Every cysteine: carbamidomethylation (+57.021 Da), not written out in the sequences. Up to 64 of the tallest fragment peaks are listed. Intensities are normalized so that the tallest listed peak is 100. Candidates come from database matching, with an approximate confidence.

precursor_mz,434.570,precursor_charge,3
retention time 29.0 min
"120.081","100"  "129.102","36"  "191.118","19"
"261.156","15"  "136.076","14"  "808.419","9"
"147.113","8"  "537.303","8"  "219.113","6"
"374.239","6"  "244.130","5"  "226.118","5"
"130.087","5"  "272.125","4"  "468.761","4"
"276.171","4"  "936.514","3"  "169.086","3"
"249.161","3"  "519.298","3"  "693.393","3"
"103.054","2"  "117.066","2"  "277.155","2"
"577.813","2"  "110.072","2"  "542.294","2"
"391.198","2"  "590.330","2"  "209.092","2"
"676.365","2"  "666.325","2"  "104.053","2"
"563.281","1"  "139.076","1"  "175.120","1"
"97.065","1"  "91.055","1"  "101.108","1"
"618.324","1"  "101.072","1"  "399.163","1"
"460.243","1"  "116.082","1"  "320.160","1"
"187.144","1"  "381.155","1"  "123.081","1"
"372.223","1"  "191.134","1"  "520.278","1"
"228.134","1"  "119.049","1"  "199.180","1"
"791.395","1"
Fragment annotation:
147.113,y1+
261.156,y2+
374.239,y3+
537.303,y4+
693.393,y6+
808.419,y7+
936.514,y8+
468.761,y8++
542.294,y9++
577.813,y10++
219.113,b2+
666.325,b6+
129.102,y1-H2O+
130.087,y1-NH3+
244.130,y2-NH3+
520.278,y4-NH3+
676.365,y6-NH3+
791.395,y7-NH3+
460.243,y8-NH3++
191.118,a2+
228.134,IN internal
249.161,YI-CO internal
272.125,DGV internal
276.171,FK internal
277.155,YI internal
320.160,GVY internal
391.198,FKD internal
101.108,imm K
120.081,imm F
136.076,imm Y
Best match: FAFKDGVYINK
Est. probability: 0.99
Chemical formula: C63H92N14O16
Theoretical neutral mass: 1300.6816 Da
Intensity explained: 86%
Bond coverage: 10 of 10
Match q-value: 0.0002
Organism: Anaerostipes caccae
Precursor neutral mass: 1300.688 Da

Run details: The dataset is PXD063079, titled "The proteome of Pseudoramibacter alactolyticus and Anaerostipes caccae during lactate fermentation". Species in the dataset: Anaerostipes caccae and Pseudoramibacter alactolyticus. Recorded for this sample: material: cells; time: mid-exponential phase. The peptides come from proteins digested with trypsin. Spectra were recorded on Q Exactive using HCD fragmentation.